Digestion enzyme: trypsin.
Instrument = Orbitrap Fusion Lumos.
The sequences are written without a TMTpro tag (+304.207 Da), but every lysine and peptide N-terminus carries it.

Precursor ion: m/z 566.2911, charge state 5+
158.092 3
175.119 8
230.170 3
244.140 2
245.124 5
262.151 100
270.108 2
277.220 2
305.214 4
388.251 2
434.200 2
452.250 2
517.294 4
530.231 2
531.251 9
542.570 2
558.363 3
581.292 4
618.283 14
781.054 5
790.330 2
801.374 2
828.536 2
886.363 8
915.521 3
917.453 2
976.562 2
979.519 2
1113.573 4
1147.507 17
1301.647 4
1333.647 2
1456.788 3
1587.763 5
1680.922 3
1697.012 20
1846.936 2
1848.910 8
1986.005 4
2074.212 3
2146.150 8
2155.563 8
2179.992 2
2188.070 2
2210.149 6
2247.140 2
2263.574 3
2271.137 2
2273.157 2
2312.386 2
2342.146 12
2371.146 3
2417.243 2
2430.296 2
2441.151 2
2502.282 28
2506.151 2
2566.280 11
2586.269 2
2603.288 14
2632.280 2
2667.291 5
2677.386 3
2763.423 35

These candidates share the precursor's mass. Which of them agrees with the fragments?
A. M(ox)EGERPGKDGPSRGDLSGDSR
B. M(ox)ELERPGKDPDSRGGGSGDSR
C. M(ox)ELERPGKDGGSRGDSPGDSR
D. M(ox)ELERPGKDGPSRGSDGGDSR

M(ox)ELERPGKDGGSRGDSPGDSR, choice C.

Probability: 99%
Peak assignments: 158.092: y1-NH3, 175.119: y1, 244.140: y2-H2O, 245.124: y2-NH3, 262.151: y2, 270.108: internal-PGD, 305.214: whole tag, 434.200: y4, 452.250: b1, 517.294: b2-CH4SO, 531.251: y5, 581.292: b2, 618.283: y6, 790.330: y8, 915.521: b5-CH4SO, 979.519: b5, 1147.507: y12, 1680.922: b9, 1848.910: y16, 2146.150: b15-CH4SO, 2210.149: b15, 2247.140: y19, 2502.282: b19-CH4SO, 2566.280: b19